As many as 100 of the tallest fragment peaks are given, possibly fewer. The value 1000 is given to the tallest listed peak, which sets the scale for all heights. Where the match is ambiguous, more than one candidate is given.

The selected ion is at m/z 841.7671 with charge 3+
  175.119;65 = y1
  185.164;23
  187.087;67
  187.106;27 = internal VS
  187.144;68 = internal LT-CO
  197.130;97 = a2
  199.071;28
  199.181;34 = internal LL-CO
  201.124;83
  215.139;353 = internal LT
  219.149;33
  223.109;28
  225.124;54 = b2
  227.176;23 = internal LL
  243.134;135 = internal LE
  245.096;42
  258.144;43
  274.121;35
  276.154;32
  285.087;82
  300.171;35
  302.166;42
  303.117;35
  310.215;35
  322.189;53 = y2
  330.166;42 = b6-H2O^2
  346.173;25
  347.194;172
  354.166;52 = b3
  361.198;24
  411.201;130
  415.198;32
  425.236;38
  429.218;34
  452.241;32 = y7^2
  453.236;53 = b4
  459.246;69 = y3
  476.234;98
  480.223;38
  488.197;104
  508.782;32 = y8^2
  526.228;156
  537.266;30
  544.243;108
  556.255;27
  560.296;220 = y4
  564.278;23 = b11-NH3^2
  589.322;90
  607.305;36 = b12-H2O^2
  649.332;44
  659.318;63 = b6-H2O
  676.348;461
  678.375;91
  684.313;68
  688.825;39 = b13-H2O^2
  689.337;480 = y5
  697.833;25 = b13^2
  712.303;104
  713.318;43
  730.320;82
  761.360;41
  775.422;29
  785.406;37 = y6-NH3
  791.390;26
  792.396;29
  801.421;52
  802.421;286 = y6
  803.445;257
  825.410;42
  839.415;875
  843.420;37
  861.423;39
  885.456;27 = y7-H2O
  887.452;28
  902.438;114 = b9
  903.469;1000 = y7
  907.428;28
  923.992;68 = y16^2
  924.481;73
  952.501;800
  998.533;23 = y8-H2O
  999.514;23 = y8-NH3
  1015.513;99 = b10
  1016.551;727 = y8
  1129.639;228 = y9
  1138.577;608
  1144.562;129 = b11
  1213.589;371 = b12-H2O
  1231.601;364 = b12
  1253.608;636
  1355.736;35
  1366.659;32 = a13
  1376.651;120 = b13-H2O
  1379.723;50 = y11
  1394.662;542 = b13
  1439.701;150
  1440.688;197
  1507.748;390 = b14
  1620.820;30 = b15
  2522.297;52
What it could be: {"[-17.0265]-QLEVSHPGAIESYLLTIETHFR": "99%"}
PTMs: cyclisation to pyroglutamate on the N-terminus | Elemental formula: C115H175N29O35 | Error: -0.4 ppm | Organism: Danio rerio

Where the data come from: Species sampled: Danio rerio. The sample: material: regenerating mandible tissue. The digest was prepared with trypsin. The mass spectrometer used for acquisition was Q Exactive HF. These are deconvoluted peaks, so an ion of higher charge, the precursor included, can appear at its 1+ m/z.